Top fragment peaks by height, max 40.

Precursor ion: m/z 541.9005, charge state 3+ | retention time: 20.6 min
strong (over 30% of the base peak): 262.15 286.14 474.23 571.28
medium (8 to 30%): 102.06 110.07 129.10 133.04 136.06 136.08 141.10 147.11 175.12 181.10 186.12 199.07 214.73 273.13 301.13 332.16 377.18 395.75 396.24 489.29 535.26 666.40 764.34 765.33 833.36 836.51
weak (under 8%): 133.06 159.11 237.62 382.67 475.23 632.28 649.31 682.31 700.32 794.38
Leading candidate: K(+57.02)YWNDC(+57.02)EPPDSR, 50% or (+57.02)-KYWNDC(+57.02)EPPDSR, 40%
Positional isomers that this scan does not fully resolve.
From protein: Histidine-rich glycoprotein (HRG, P04196)
Fragment matches, taking the likeliest candidate: 175.12 -> y1; 262.15 -> y2; 377.18 -> y3; 474.23 -> y4; 237.62 -> y4^2+; 571.28 -> y5; 286.14 -> y5^2+; 700.32 -> y6; 535.26 -> b3; 649.31 -> b4; 764.34 -> b5; 382.67 -> b5^2+; 682.31 -> y6-H2O; 332.16 -> b2-NH3; 632.28 -> b4-NH3; 273.13 -> WN-CO internal; 301.13 -> WN internal; 102.06 -> E immonium; 133.04 -> C(cam) immonium; 136.08 -> Y immonium

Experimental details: The sample analysed here came from Homo sapiens. Conditions of this sample: material: synovial fluid; clinical group: knee osteoarthritis. Protease used: trypsin. Mass spectrometer Q Exactive HF-X, fragmentation HCD.